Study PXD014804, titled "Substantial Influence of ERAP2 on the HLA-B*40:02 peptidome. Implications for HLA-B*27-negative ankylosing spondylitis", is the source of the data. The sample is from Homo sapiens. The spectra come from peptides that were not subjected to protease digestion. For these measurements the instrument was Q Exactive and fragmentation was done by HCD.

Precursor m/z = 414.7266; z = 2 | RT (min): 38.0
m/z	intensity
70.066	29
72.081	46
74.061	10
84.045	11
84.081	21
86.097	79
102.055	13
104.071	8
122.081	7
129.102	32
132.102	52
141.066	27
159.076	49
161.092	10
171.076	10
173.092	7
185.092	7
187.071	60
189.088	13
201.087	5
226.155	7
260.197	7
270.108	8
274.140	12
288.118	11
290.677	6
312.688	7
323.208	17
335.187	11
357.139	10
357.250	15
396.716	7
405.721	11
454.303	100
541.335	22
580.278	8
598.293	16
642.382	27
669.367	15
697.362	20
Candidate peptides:
1. GETSPPKL [0.99]
Calculated monoisotopic mass: 827.4389 Da | Matched intensity: 73% | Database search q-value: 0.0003 | Protein: DNA topoisomerase 3-alpha (TOP3A, Q13472) | Measured neutral mass: 827.439 Da
Assignments: 70.066 immonium P | 74.061 immonium T | 84.045 immonium E-H2O | 84.081 immonium K-NH3 | 86.097 immonium L/I | 102.055 immonium E | 132.102 y1 | 159.076 a2 | 161.092 internal TS-CO | 171.076 internal TS-H2O | 185.092 internal SP | 187.071 b2 | 189.088 internal TS | 226.155 internal PK | 260.197 y2 | 270.108 b3-H2O | 288.118 b3 | 312.688 y6-H2O++ | 323.208 internal PPK | 357.139 b4-H2O | 357.250 y3 | 405.721 p-H2O++ | 454.303 y4 | 541.335 y5 | 642.382 y6